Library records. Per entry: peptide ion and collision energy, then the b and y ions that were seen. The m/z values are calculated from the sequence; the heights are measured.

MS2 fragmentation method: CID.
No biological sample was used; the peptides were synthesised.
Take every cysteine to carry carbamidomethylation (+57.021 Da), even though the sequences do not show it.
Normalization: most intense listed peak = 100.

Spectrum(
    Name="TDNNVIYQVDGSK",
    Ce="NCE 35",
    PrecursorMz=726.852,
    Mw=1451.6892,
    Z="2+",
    mz=[217.082, 234.145, 291.166, 317.164, 331.125, 406.193, 445.168, 455.237, 504.772, 505.262, 544.236, 618.815, 633.320, 657.320, 676.328, 796.384, 820.384, 909.468, 948.442, 1008.536, 1047.510, 1122.579, 1162.537, 1219.559, 1236.622, 1306.591, 1351.649],
    intensity=[1, 1, 4, 1, 1, 9, 6, 1, 1, 11, 37, 7, 19, 18, 1, 70, 6, 100, 3, 11, 6, 5, 5, 1, 3, 2, 1],
    annotation=["b2", "y2", "y3", "y6^2", "b3", "y4", "b4", "y8^2", "y9^2", "y5", "b5", "y11^2", "y6", "b6", "y12^2", "y7", "b7", "y8", "b8", "y9", "b9", "y10", "b10", "b11", "y11", "b12", "y12"]
)

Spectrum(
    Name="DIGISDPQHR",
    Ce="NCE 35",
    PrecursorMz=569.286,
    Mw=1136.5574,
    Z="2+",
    mz=[175.119, 229.118, 286.140, 312.178, 326.662, 370.178, 399.224, 426.720, 440.236, 455.230, 482.230, 486.256, 511.773, 537.289, 601.283, 652.316, 698.336, 739.348, 826.394, 852.432, 909.454, 963.453, 1022.538],
    intensity=[3, 17, 44, 5, 1, 7, 17, 12, 2, 97, 1, 6, 43, 95, 13, 18, 1, 100, 2, 4, 24, 6, 1],
    annotation=["y1", "b2", "b3", "y2", "y5^2", "y6^2", "b4", "y7^2", "y3", "y8^2", "b9^2", "b5", "y9^2", "y4", "b6", "y5", "b7", "y6", "b8", "y7", "y8", "b9", "y9"]
)

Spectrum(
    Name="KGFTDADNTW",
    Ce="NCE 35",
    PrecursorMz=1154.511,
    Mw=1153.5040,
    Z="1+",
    mz=[434.240, 535.215, 549.267, 606.252, 620.304, 721.279, 735.331, 822.326, 849.374, 950.421, 969.395, 1026.416],
    intensity=[3, 1, 45, 2, 17, 5, 100, 15, 35, 74, 5, 12],
    annotation=["b4", "y4", "b5", "y5", "b6", "y6", "b7", "y7", "b8", "b9", "y8", "y9"]
)

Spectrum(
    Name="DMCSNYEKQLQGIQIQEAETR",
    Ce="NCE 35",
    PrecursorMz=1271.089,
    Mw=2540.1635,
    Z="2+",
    mz=[405.209, 407.105, 476.246, 494.137, 605.289, 608.180, 635.266, 636.831, 693.373, 699.295, 733.348, 757.402, 771.244, 784.348, 821.450, 846.432, 848.377, 885.971, 900.286, 967.503, 974.490, 1024.524, 1028.381, 1033.469, 1068.040, 1068.988, 1087.574, 1133.509, 1144.596, 1148.055, 1156.440, 1184.033, 1213.576, 1272.654, 1385.738, 1397.582, 1454.604, 1513.797, 1567.688, 1641.892, 1695.746, 1770.934, 1808.831, 1933.998, 1936.889],
    intensity=[2, 3, 14, 1, 10, 2, 1, 2, 1, 1, 28, 1, 10, 1, 7, 25, 2, 4, 9, 8, 61, 4, 5, 1, 11, 2, 15, 1, 100, 8, 26, 1, 97, 2, 62, 18, 3, 48, 11, 29, 6, 10, 6, 3, 2],
    annotation=["y3", "b3", "y4", "b4", "y5", "b5", "b10^2", "y11^2", "y12^2", "b11^2", "y6", "y13^2", "b6", "b13^2", "y14^2", "y7", "b14^2", "y15^2", "b7", "y16^2", "y8", "y17^2", "b8", "b17^2", "y18^2", "b18^2", "y9", "b19^2", "y10", "y19^2", "b9", "b20^2", "y20^2", "y11", "y12", "b11", "b12", "y13", "b13", "y14", "b14", "y15", "b15", "y16", "b16"]
)

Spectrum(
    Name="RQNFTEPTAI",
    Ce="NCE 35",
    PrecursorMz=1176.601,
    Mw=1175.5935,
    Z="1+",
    mz=[399.210, 401.239, 530.282, 546.278, 631.330, 647.326, 776.369, 778.398, 873.421, 892.441, 974.469, 1020.500, 1045.506],
    intensity=[3, 4, 1, 3, 1, 7, 100, 1, 1, 1, 5, 2, 14],
    annotation=["b3", "y4", "y5", "b4", "y6", "b5", "b6", "y7", "b7", "y8", "b8", "y9", "b9"]
)

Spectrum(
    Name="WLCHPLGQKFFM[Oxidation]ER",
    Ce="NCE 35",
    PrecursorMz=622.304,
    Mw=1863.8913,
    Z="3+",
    mz=[175.119, 226.102, 299.134, 300.171, 304.162, 373.171, 404.202, 451.197, 460.201, 501.247, 529.758, 560.790, 586.300, 597.260, 598.265, 634.826, 694.313, 703.356, 745.334, 781.376, 783.371, 807.397, 839.913, 845.897, 864.419, 873.429, 992.477, 1001.487, 1058.509, 1120.572, 1171.593, 1268.646],
    intensity=[1, 1, 2, 8, 2, 5, 1, 3, 7, 4, 6, 10, 8, 9, 14, 32, 4, 25, 19, 2, 100, 3, 22, 3, 1, 4, 4, 1, 1, 1, 1, 2],
    annotation=["y1", "y3^2", "b4^2", "b2", "y2", "y5^2", "b6^2", "y3", "b3", "y7^2", "y8^2", "b9^2", "y9^2", "b4", "y4", "y10^2", "b5", "y11^2", "y5", "b12^2", "y12^2", "b6", "y13^2", "b13^2", "b7", "y6", "b8", "y7", "y8", "b9", "y9", "y10"]
)

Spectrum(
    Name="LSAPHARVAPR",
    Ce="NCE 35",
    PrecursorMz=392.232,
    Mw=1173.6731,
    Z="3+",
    mz=[136.589, 175.119, 201.123, 272.160, 272.172, 289.158, 299.693, 335.211, 343.209, 367.209, 369.213, 403.741, 416.743, 442.277, 452.262, 452.267, 487.786, 500.788, 506.272, 531.302, 577.309, 598.378, 669.415, 733.410, 832.479, 903.516, 903.527],
    intensity=[1, 1, 9, 1, 1, 1, 1, 2, 1, 1, 1, 2, 1, 1, 42, 42, 100, 1, 1, 94, 1, 1, 1, 1, 1, 1, 1],
    annotation=["y2^2", "y1", "b2", "b3", "y2", "b6^2", "y5^2", "y6^2", "y3", "b7^2", "b4", "y7^2", "b8^2", "y4", "b9^2", "y8^2", "y9^2", "b10^2", "b5", "y10^2", "b6", "y5", "y6", "b7", "b8", "b9", "y8"]
)